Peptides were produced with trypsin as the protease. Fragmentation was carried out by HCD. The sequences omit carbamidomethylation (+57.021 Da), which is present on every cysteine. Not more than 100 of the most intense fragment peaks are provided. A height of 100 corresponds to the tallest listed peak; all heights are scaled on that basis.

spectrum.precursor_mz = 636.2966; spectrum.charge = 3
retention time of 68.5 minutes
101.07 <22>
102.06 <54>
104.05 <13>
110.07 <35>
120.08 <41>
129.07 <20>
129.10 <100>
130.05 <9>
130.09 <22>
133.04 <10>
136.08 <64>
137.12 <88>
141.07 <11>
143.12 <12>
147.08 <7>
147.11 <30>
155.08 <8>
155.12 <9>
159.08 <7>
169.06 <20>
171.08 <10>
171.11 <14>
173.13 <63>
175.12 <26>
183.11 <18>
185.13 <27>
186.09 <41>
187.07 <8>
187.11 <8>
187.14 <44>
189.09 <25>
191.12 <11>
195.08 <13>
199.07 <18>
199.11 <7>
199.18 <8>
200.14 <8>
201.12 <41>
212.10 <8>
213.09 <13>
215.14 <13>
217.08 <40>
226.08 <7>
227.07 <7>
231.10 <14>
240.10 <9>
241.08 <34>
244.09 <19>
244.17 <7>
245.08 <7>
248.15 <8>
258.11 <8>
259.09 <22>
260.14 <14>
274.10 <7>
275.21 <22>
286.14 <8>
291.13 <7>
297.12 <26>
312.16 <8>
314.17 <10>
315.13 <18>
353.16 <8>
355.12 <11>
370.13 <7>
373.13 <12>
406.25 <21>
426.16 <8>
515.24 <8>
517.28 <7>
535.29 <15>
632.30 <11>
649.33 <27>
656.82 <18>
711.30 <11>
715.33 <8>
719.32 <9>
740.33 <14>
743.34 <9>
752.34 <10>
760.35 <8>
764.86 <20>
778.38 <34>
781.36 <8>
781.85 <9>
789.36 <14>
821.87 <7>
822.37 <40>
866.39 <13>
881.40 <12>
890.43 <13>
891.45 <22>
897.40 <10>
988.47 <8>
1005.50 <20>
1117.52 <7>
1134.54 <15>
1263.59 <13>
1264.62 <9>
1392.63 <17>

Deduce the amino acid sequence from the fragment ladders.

A neutral mass of 1905.868 Da follows from the precursor at m/z 636.2966 with charge 3+.

Take water plus a proton (19.018) as the start and read the y series from the C-terminus:
y1 147.11: +128.09 = K
y2 275.21: +128.10 = K
y3 406.25: +131.04 = M
y4 535.29: +129.04 = E
y5 649.33: +114.04 = N
y6 778.38: +129.05 = E
y7 891.45: +113.07 = L/I
y8 1005.50: +114.05 = N
y9 1134.54: +129.04 = E
y10 1263.59: +129.05 = E
y11 1392.63: +129.04 = E
Subtract the last y ion from the whole peptide (MH+): 514.25 = an open gap

Take a proton (1.007) as the start and read the b series from the N-terminus:
b2 201.12: +200.11 = a gap (could be L/I + S, or T + V, in either order)
b? 515.24: +314.12 = a gap (could be Q + W, in either order)

Together the steps give <gap 200.11><gap 314.12>EEENLENEMKK, with each open stretch written as its mass. L stands for leucine or isoleucine, which have the same mass.

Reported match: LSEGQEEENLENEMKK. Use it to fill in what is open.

LS accounts for the 200.11 gap (calc. 200.116).
EGQ accounts for the 314.12 gap (calc. 314.123).
Total: 1905.863 Da calculated, 1905.868 Da from the precursor.

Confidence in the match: almost certain
Peaks accounted for:
  101.07 imm. Q
  102.06 imm. E
  104.05 imm. M
  129.10 y1-H2O
  130.09 y1-NH3
  147.11 y1
  173.13 a2
  183.11 b2-H2O
  201.12 b2
  274.10 int. SEG
  275.21 y2
  297.12 int. EGQ-H2O
  312.16 b3-H2O
  315.13 int. EGQ
  355.12 int. EEN-H2O
  373.13 int. EEN
  406.25 y3
  515.24 b5
  517.28 y4-H2O
  535.29 y4
  632.30 y10^2+
  649.33 y5
  752.34 y12-NH3^2+
  760.35 y6-H2O
  778.38 y6
  789.36 y13^2+
  891.45 y7
  897.40 y15^2+
  988.47 y8-NH3
  1005.50 y8
  1117.52 y9-NH3
  1134.54 y9
  1263.59 y10
  1392.63 y11